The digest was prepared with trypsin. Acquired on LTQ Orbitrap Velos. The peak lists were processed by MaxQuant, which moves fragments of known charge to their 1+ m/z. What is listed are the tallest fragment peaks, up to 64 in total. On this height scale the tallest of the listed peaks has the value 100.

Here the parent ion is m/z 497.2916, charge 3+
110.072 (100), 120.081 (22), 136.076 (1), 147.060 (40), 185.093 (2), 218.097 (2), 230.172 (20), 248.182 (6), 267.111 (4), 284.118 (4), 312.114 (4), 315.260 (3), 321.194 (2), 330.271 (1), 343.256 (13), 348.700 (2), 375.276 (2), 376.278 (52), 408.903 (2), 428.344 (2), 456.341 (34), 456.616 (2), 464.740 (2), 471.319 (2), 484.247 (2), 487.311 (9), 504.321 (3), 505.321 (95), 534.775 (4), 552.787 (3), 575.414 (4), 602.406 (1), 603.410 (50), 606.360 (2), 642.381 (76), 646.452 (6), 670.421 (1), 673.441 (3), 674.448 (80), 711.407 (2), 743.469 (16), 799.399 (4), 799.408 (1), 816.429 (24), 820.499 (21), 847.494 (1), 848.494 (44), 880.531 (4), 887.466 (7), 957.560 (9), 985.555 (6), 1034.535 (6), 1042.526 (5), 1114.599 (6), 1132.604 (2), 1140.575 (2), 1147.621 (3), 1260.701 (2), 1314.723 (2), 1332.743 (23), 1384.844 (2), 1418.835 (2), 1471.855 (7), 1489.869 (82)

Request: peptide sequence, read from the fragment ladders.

With a charge of 3+, the precursor at m/z 497.2916 amounts to 1488.853 Da as a neutral molecule.

Here is the y series, read from the C-terminus and starting from water plus a proton (19.018):
y1 376.278: +357.260 = K(+229.16)
y2 505.321: +129.043 = E
y3 642.381: +137.060 = H
y4 816.429: +174.048 = C(+71.04)
y5 887.466: +71.037 = A
y6 1034.535: +147.069 = F
y7 1147.621: +113.086 = L/I
Beyond the last y ion, up to the whole peptide (MH+): 342.24 = L/I with the terminal +229.16

b series, read from the N-terminus, beginning at a proton (1.007):
b1 343.256: +342.249 = L/I with the terminal +229.16
b2 456.341: +113.085 = L/I
b3 603.410: +147.069 = F
b4 674.448: +71.038 = A
b5 848.494: +174.046 = C(+71.04)
b6 985.555: +137.061 = H
b7 1114.599: +129.044 = E
Last b ion to whole peptide (MH+, less water): 357.25 = K(+229.16)

The match is (+229.16)-LIFAC(+71.04)HEK(+229.16) (calculated mass 1488.853 Da). The masses do not tell L from I, so that choice is not read from the ladders.

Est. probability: 0.99
Peak assignments:
376.278	y_1
505.321	y_2
642.381	y_3
816.429	y_4
887.466	y_5
1034.535	y_6
1147.621	y_7
343.256	b_1
456.341	b_2
603.410	b_3
674.448	b_4
848.494	b_5
985.555	b_6
1114.599	b_7
487.311	y_2-H2O
799.399	y_4-NH3
315.260	a_1
428.344	a_2
575.414	a_3
646.452	a_4
820.499	a_5
957.560	a_6
1489.869	prec
267.111	internal HE
284.118	internal C(+71.04)H-CO
312.114	internal C(+71.04)H
110.072	imm. H
120.081	imm. F
230.172	cleaved tag